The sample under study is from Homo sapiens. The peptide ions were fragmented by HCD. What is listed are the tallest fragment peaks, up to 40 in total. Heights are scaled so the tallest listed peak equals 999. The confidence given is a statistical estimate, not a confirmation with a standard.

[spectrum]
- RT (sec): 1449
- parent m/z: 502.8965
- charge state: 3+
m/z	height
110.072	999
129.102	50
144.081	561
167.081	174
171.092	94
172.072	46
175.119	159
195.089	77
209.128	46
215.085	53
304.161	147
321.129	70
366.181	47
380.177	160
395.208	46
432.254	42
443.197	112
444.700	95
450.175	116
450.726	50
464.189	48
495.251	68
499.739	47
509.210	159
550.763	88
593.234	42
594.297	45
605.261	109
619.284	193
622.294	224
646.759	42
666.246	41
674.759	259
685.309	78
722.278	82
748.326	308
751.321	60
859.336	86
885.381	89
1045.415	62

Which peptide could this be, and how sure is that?
HGNAELHEWEER [99%]

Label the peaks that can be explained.
110.072 [imm H], 172.072 [internal GN], 175.119 [y1], 195.089 [b2], 304.161 [y2], 380.177 [b7 2+], 443.197 [y6 2+], 444.700 [b8 2+], 499.739 [y7 2+], 509.210 [b5], 594.297 [a6], 605.261 [b6-NH3], 619.284 [y4], 622.294 [b6], 685.309 [y11 2+], 748.326 [y5], 885.381 [y6]

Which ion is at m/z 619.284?
m/z 619.284, ion y4, the last 4 residues (WEER), charge 1+.

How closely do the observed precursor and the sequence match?
The calculated m/z is 502.8955, so the error is +1.9 ppm.